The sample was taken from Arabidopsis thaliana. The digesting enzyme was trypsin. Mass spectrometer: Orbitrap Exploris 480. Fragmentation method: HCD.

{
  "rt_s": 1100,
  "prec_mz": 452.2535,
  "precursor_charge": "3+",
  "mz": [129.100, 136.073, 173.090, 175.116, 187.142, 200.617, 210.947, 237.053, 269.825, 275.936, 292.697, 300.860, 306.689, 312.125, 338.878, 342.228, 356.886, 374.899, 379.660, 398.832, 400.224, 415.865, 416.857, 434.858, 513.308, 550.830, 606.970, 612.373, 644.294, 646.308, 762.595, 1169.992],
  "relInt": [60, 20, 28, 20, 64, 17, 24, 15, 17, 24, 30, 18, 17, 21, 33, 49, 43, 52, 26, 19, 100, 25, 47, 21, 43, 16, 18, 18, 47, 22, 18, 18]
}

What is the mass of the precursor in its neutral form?
The expression (m/z − 1.00728) × 3 evaluates to 1353.739 Da.

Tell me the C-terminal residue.
R, arginine.

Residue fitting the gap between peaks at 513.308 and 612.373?
The gap amounts to 99.065; the matching residue is valine (V) at residue mass 99.068.

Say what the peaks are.
175.116 y1 +R
400.224 y3 +PQ
200.617 y3 2+
644.294 y5 +ED
513.308 b4
612.373 b5 +V
306.689 b5 2+

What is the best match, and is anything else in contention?
RIKDVVEDPQR
Estimated probability: 99%
Runners-up: none

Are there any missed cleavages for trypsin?
Yes, 2; the enzyme did not cut after R1 and K3.

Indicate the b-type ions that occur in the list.
b4 and b5.